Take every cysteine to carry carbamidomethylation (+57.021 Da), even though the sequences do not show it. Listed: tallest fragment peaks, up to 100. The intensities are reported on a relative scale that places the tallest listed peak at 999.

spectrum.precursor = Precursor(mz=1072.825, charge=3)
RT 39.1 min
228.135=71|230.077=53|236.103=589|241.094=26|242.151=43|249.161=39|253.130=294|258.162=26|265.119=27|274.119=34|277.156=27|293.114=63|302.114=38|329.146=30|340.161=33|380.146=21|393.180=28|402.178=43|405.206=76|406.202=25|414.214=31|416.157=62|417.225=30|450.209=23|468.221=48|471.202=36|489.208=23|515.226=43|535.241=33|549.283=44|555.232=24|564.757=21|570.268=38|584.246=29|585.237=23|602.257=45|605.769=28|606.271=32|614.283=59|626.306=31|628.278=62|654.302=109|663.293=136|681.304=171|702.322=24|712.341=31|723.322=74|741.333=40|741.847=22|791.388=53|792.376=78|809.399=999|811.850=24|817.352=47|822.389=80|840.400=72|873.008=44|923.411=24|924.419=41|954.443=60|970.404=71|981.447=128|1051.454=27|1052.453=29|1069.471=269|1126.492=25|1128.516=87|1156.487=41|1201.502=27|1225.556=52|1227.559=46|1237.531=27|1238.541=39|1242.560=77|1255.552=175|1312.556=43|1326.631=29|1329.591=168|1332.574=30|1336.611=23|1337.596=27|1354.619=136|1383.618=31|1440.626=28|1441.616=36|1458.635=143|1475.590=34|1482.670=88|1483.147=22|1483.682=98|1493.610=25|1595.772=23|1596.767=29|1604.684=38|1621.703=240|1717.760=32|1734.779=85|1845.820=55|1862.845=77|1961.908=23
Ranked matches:
* VH(ox)SQWSVNDWVQIYESNFGDPYRMDK	0.75
Neutral mass: 3215.453 Da
Interpreted peaks: y(3) at 393.180; y(4) at 549.283; y(5) at 712.341; y(6) at 809.399; y(6)²⁺ at 405.206; y(7) at 924.419; y(8) at 981.447; y(9) at 1128.516; y(9)²⁺ at 564.757; y(10) at 1242.560; y(11) at 1329.591; y(12) at 1458.635; y(13) at 1621.703; y(14) at 1734.779; y(15) at 1862.845; y(16) at 1961.908; b(2) at 253.130; b(3) at 340.161; b(4) at 468.221; b(5) at 654.302; b(6) at 741.333; b(7) at 840.400; b(8) at 954.443; b(9) at 1069.471; b(9)²⁺ at 535.241; b(10) at 1255.552; b(10)²⁺ at 628.278; b(11) at 1354.619; b(12) at 1482.670; b(12)²⁺ at 741.847; b(13) at 1595.772; y(6)-H2O at 791.388; y(6)-NH3 at 792.376; y(11)-NH3 at 1312.556; y(12)-H2O at 1440.626; y(12)-NH3 at 1441.616; y(13)-NH3 at 1604.684; y(14)-NH3 at 1717.760; y(15)-NH3 at 1845.820; y(15)-NH3²⁺ at 923.411; b(4)-H2O at 450.209; b(6)-H2O at 723.322; b(7)-H2O at 822.389; b(9)-H2O at 1051.454; b(9)-NH3 at 1052.453; b(10)-H2O at 1237.531; b(11)-H2O at 1336.611; b(11)-NH3 at 1337.596; a(5) at 626.306; a(10) at 1227.559; a(11) at 1326.631; internal-VQ at 228.135; internal-ND at 230.077; internal-H(ox)S at 241.094; internal-QI at 242.151; internal-IY-CO at 249.161; internal-YE-CO at 265.119; internal-WS at 274.119; internal-IY at 277.156; internal-YE at 293.114; internal-DW at 302.114; internal-VND at 329.146; internal-YES at 380.146; internal-SQW at 402.178; internal-WVQ at 414.214; internal-NDW at 416.157; internal-PYR at 417.225; internal-SQWS at 489.208; internal-VNDW at 515.226; internal-H(ox)SQW at 555.232; internal-PYRMD at 663.293; b(10)-H2O isotope at 1238.541; b(12) isotope at 1483.682; b(13) isotope at 1596.767

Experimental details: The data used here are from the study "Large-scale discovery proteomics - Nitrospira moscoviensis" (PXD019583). Organism of origin: Nitrospira moscoviensis. Experimental condition: strain: M-1; genome: NZ_CP011801.1; material: cells; medium: NOB mineral salts medium with nitrite; setting: membrane bioreactor, steady state; extract: membrane protein fraction (DDM solubilised). Digestion enzyme: trypsin. Instrument | Q Exactive.